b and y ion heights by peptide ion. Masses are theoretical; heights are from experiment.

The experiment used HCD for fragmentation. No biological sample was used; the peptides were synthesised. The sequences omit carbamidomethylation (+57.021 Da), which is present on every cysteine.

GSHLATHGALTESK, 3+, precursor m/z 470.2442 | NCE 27
(145.061 6) (b2)
(147.113 24) (y1)
(234.145 100) (y2)
(282.120 38) (b3)
(352.677 29) (b7(2+))
(363.187 6) (y3)
(381.188 33) (b8(2+))
(395.204 13) (b4)
(416.707 37) (b9(2+))
(421.722 38) (y8(2+))
(464.235 63) (y4)
(466.241 8) (b5)
(472.246 17) (y9(2+))
(473.249 27) (b10(2+))
(507.764 38) (y10(2+))
(523.773 14) (b11(2+))
(564.306 78) (y11(2+))
(567.289 13) (b6)
(577.319 23) (y5)
(588.294 26) (b12(2+))
(631.810 10) (b13(2+))
(632.836 26) (y12(2+))
(648.356 16) (y6)
(704.347 4) (b7)
(705.378 82) (y7)
(761.369 3) (b8)
(832.406 10) (b9)
(842.437 8) (y8)
(943.484 2) (y9)
(945.490 5) (b10)
(1014.521 4) (y10)

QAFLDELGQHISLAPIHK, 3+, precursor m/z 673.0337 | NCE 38
(147.113 21) (y1)
(200.103 30) (b2)
(284.172 100) (y2)
(347.171 25) (b3)
(397.256 3) (y3)
(460.255 2) (b4)
(494.309 76) (y4)
(508.306 13) (y9(2+))
(565.346 26) (y5)
(600.846 12) (y11(2+))
(657.388 8) (y12(2+))
(721.909 3) (y13(2+))
(765.462 55) (y7)
(779.423 13) (y14(2+))
(835.965 5) (y15(2+))
(874.430 5) (b8)
(878.546 28) (y8)
(909.499 2) (y16(2+))
(1015.605 19) (y9)
(1200.685 9) (y11)

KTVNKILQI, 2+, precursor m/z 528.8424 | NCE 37
(132.102 46) (y1)
(230.150 29) (b2)
(260.160 62) (y2)
(329.218 28) (b3)
(342.724 17) (b6(2+))
(373.245 18) (y3)
(399.266 17) (b7(2+))
(443.261 100) (b4)
(463.295 12) (b8(2+))
(486.329 6) (y4)
(571.356 78) (b5)
(614.424 20) (y5)
(684.440 70) (b6)
(728.466 27) (y6)
(797.524 59) (b7)
(827.535 27) (y7)
(925.583 10) (b8)
(928.583 23) (y8)